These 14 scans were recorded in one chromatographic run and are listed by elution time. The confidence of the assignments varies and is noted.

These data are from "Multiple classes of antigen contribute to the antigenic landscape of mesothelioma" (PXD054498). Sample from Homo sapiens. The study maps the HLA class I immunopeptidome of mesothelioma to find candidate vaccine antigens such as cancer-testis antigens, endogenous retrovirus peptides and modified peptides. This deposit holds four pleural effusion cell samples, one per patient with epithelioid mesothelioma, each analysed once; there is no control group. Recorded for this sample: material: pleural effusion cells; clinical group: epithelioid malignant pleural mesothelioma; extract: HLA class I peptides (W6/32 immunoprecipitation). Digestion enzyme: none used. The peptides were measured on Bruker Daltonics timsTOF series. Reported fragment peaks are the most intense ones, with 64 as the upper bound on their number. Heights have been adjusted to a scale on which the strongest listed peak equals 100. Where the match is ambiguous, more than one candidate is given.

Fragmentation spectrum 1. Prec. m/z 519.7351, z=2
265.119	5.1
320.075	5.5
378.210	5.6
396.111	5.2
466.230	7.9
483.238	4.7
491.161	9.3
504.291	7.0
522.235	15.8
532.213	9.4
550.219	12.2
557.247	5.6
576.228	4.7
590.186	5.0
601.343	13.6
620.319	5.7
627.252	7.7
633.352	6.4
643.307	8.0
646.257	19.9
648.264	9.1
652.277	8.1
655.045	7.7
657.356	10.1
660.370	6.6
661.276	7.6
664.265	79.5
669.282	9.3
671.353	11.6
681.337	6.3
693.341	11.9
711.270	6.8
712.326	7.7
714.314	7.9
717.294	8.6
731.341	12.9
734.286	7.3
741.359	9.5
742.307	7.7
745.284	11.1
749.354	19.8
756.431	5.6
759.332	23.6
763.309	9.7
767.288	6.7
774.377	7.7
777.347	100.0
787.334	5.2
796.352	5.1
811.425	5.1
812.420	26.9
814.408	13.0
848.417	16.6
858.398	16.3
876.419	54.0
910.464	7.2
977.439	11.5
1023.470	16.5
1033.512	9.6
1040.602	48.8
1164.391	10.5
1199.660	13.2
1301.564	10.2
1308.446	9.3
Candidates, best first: unassigned
Neutral mass: 1037.456 Da

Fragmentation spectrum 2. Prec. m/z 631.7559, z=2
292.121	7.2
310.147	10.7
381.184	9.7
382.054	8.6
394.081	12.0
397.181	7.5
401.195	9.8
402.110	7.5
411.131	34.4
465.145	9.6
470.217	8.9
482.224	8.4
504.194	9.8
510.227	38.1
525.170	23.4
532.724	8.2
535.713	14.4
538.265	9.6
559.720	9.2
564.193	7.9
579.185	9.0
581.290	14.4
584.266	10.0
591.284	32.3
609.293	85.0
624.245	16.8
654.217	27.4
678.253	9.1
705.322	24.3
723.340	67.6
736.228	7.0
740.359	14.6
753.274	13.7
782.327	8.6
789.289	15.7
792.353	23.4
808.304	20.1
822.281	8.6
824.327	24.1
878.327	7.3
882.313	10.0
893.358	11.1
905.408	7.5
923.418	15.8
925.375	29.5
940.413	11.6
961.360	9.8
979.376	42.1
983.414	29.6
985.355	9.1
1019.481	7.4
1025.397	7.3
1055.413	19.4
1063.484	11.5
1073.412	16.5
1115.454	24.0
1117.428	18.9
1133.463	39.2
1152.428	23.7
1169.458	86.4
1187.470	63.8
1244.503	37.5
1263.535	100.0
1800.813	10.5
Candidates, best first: unknown
Neutral mass: 1261.497 Da

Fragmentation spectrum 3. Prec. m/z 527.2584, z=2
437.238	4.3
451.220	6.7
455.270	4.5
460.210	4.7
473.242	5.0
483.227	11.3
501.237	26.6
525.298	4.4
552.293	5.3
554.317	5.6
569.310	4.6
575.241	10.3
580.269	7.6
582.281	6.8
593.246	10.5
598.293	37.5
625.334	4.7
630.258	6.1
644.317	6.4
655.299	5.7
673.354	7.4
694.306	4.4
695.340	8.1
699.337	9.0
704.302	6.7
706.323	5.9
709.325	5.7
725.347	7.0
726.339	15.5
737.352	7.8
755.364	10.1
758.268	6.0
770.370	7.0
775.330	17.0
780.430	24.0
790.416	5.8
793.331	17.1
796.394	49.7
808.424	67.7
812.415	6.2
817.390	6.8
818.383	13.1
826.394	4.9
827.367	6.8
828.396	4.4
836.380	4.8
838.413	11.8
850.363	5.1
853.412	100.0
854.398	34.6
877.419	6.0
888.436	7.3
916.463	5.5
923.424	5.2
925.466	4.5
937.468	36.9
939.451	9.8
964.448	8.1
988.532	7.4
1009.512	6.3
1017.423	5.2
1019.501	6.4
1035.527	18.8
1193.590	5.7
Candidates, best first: not identified
Neutral mass: 1052.502 Da

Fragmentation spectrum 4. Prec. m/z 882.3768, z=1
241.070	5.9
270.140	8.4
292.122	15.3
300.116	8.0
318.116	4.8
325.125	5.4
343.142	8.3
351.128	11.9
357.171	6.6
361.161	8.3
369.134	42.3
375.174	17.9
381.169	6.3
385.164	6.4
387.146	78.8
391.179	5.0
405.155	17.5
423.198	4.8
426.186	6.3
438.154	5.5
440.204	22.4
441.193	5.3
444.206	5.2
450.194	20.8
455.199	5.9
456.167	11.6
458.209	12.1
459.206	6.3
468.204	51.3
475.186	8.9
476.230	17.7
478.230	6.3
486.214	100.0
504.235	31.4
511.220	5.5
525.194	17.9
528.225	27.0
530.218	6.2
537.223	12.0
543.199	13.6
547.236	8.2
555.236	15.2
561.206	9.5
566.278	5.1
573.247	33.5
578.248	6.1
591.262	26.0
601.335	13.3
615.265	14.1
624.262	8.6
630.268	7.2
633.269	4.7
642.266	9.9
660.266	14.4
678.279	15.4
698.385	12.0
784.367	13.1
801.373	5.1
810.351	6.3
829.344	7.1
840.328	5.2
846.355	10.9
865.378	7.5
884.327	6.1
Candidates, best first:
  DTTSVSSW: probable, 95%
Modified residues: none; Theoretical neutral mass: 881.3767 Da; Precursor mass error: -8.1 ppm; Backbone bonds with an ion: 5 of 7; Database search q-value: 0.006; Neutral mass: 881.370 Da
Peak identities: b5-H2O 486.214, b4-H2O 387.146, b6-H2O 573.247, b5 504.235, b6 591.262, a5 476.230, b4 405.155, b7 678.279, y2 292.122, b7-H2O 660.266, y5-H2O 547.236, p-NH3 865.378, y4 478.230, b3 318.116

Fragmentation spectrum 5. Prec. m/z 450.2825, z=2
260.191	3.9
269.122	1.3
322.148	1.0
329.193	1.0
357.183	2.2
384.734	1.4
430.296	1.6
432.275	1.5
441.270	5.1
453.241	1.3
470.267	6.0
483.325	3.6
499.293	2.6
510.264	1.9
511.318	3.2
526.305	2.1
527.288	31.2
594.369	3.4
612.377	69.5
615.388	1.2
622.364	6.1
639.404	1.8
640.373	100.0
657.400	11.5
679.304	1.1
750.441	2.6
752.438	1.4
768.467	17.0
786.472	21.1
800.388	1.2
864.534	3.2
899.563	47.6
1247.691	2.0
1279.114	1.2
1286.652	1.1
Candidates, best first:
  ERAIGLKL: probable, 90%
Modified residues: none; Theoretical neutral mass: 898.5600 Da; Precursor mass error: -10.6 ppm; Backbone bonds with an ion: 5 of 7; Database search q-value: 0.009; Neutral mass: 898.550 Da
Peak identities: b6 640.373, a6 612.377, p 899.563, b5 527.288, b7 768.467, b6-H2O 622.364, b4 470.267, p-H2O^2 441.270, y2 260.191, a5 499.293, b7-H2O 750.441, b3 357.183, b5-NH3 510.264, y4 430.296, b7^2 384.734, b2-NH3 269.122, b4-NH3 453.241, a3 329.193

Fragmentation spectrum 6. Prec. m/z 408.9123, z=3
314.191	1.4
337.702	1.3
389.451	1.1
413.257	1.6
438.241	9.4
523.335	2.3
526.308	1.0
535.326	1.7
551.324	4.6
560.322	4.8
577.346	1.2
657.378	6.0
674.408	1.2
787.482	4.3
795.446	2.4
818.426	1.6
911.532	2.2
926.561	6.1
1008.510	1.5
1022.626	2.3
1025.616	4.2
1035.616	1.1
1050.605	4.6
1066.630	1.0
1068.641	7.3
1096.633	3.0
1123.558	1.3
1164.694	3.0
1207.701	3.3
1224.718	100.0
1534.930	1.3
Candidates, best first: unassigned
Neutral mass: 1223.715 Da

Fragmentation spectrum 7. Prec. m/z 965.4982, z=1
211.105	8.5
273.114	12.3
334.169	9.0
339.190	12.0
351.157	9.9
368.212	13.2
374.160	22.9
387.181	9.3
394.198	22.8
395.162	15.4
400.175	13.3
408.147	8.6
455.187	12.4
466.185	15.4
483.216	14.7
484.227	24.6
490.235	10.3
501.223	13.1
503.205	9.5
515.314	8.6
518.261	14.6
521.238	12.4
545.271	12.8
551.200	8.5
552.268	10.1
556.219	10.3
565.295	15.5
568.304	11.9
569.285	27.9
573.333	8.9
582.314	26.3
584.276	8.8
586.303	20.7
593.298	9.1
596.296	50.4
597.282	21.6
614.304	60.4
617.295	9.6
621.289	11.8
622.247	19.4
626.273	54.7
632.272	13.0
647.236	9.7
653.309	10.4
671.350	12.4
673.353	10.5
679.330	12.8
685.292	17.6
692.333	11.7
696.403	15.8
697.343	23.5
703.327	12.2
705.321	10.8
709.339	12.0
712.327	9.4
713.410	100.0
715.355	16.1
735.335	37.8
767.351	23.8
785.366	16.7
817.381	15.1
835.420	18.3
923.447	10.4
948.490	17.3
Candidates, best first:
  HDPTGLNVL: probable, 85%
Modified residues: none; Theoretical neutral mass: 964.4978 Da; Precursor mass error: -7.1 ppm; Backbone bonds with an ion: 4 of 8; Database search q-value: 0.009; Neutral mass: 964.491 Da
Peak identities: y7 713.410, b7 735.335, p-NH3 948.490, y7-NH3 696.403, b8-NH3 817.381, b6 621.289, a6 593.298, y5 515.314

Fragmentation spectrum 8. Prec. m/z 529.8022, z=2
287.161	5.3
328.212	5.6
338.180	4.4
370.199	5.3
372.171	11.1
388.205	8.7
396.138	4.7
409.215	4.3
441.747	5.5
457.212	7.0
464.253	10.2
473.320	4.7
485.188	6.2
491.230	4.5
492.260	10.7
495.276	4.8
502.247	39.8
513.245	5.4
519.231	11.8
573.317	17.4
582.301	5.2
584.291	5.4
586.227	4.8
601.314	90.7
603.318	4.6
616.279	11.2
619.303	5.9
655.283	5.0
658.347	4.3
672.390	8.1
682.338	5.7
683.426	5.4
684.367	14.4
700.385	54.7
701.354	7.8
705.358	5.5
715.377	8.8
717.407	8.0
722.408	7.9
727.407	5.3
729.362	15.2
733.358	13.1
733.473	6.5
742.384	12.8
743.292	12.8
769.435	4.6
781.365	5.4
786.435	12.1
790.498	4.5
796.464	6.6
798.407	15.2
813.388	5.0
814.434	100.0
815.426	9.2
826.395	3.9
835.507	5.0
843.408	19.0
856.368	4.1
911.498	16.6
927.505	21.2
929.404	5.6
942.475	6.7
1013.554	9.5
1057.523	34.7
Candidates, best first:
  HHLNVVNLL: probable, 90%
Modified residues: none; Theoretical neutral mass: 1057.6033 Da; Precursor mass error: -12.7 ppm; Backbone bonds with an ion: 5 of 8; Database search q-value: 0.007; Neutral mass: 1057.590 Da
Peak identities: b5 601.314, b6 700.385, b4 502.247, b8 927.505, a5 573.317, b8^2 464.253, b3 388.205, a6 672.390, b5-NH3 584.291, b3-H2O 370.199

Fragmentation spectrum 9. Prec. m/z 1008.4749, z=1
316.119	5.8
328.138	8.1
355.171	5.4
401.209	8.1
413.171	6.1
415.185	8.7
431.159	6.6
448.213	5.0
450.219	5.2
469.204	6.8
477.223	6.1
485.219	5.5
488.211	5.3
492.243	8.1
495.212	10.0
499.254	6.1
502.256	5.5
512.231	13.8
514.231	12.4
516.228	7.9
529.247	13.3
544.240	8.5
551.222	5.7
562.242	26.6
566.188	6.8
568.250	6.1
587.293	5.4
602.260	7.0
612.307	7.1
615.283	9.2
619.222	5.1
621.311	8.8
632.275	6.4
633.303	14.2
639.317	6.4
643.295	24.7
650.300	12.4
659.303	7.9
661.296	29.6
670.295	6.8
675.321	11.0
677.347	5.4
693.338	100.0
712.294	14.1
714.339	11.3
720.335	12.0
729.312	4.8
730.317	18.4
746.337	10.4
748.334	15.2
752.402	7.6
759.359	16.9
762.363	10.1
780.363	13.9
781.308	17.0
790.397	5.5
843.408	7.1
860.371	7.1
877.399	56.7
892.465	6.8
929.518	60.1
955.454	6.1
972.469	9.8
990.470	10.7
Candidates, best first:
  MPSPTFSEL: probable, 90%
Modified residues: none; Theoretical neutral mass: 1007.4634 Da; Precursor mass error: +4.2 ppm; Backbone bonds with an ion: 7 of 8; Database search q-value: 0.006; Neutral mass: 1007.468 Da
Peak identities: y6 693.338, b8 877.399, b6 661.296, internal-PTFSE 562.242, b6-H2O 643.295, b7-H2O 730.317, b7 748.334, a6 633.303, y7 780.363, b5 514.231, a7 720.335, y6-H2O 675.321, p-H2O 990.470, y7-H2O 762.363, b4 413.171, y4-H2O 477.223, b3 316.119

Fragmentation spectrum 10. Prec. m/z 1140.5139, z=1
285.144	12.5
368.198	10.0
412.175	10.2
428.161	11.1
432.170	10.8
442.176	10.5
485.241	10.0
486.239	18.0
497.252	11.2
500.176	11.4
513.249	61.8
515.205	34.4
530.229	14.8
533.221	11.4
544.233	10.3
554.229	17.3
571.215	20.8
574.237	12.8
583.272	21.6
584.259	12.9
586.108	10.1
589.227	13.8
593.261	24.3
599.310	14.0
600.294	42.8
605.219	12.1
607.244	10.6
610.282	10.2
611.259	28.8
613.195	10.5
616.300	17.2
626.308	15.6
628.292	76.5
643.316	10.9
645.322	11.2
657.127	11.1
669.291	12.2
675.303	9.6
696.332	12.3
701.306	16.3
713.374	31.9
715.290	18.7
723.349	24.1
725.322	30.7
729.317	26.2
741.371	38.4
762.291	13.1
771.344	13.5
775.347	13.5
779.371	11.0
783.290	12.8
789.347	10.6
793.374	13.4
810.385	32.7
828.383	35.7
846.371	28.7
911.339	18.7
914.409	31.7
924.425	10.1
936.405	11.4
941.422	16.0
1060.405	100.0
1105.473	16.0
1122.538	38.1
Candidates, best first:
  DEVNGLISMY: probable, 90%
Modified residues: none; Theoretical neutral mass: 1139.5169 Da; Precursor mass error: -9.0 ppm; Backbone bonds with an ion: 4 of 9; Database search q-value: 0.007; Neutral mass: 1139.507 Da
Peak identities: b6 628.292, y4 513.249, a6 600.294, b7 741.371, p-H2O 1122.538, b8 828.383, b5 515.205, b8-H2O 810.385, a7 713.374, b6-NH3 611.259, b7-H2O 723.349, b9-H2O 941.422, y5 626.308, y7-H2O 779.371, b6-H2O 610.282

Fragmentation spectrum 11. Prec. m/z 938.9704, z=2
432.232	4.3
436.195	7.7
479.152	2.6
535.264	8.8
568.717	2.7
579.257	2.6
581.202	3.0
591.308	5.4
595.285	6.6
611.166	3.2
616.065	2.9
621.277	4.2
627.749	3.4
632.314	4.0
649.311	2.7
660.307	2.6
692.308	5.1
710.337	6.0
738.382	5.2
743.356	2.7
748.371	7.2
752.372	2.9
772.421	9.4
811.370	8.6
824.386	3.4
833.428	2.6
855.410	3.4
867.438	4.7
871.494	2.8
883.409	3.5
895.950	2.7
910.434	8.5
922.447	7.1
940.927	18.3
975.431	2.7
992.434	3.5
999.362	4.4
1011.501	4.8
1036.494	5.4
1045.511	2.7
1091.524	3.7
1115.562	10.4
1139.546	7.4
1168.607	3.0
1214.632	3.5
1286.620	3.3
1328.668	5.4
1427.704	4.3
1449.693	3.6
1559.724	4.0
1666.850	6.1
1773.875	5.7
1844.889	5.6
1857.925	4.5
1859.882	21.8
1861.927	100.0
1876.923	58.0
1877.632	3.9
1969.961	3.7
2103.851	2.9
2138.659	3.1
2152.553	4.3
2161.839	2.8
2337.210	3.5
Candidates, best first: none found
Neutral mass: 1875.926 Da

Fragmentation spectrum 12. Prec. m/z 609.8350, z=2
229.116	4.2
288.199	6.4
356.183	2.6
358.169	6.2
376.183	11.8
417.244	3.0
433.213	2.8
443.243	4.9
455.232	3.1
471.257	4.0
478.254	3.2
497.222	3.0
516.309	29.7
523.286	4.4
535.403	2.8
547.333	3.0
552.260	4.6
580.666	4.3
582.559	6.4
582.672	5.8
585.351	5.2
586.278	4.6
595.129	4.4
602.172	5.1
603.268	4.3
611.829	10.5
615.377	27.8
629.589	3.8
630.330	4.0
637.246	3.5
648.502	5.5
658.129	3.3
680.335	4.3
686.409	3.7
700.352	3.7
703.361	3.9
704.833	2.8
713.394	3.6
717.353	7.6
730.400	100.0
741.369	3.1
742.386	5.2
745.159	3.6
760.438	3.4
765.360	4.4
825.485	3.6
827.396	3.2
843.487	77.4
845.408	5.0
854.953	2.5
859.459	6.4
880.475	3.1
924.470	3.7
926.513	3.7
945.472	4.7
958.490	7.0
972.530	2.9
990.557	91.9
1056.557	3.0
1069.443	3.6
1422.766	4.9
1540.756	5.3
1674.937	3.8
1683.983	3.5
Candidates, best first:
  EVFLDVVERL: secure, 99%
Modified residues: none; Theoretical neutral mass: 1217.6656 Da; Precursor mass error: -8.3 ppm; Backbone bonds with an ion: 7 of 9; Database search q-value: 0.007; Neutral mass: 1217.655 Da
Peak identities: y6 730.400, y8 990.557, y7 843.487, y4 516.309, y5 615.377, b3 376.183, y2 288.199, b3-H2O 358.169, b5-H2O 586.278, b2 229.116, b4-H2O 471.257, b6 703.361, y7-H2O 825.485, y3 417.244

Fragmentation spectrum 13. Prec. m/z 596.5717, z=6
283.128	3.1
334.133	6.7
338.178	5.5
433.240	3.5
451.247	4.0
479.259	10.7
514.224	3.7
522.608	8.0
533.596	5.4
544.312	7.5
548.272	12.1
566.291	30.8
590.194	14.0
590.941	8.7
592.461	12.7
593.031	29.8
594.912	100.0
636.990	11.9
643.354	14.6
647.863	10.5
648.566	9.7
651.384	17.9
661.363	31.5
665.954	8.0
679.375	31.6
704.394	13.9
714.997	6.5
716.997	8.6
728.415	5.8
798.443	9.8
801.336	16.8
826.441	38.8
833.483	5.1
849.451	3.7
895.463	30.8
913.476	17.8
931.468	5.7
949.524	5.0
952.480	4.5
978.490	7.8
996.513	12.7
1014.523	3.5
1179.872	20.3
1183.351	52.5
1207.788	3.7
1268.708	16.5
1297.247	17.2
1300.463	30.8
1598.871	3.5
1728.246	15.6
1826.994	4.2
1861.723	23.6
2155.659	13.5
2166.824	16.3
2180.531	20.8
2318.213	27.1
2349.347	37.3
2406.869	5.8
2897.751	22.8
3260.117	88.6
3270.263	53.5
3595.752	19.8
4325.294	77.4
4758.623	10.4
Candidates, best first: no confident match
Neutral mass: 3573.387 Da

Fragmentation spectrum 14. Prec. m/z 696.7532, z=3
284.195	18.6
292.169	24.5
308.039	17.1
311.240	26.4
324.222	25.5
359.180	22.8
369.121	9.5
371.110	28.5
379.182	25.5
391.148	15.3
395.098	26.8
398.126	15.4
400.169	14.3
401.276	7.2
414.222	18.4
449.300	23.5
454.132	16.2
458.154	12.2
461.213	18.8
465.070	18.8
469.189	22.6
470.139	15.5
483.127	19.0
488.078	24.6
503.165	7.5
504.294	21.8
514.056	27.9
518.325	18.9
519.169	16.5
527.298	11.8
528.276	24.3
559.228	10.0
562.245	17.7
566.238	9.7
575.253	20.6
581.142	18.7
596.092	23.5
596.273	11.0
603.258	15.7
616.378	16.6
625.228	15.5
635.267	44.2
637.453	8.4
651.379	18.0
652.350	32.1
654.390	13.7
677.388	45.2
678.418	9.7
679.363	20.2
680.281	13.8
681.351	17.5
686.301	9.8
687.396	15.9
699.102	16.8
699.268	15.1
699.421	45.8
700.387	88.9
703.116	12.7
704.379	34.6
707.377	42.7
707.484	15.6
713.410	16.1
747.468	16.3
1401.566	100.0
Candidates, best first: unknown
Neutral mass: 2087.238 Da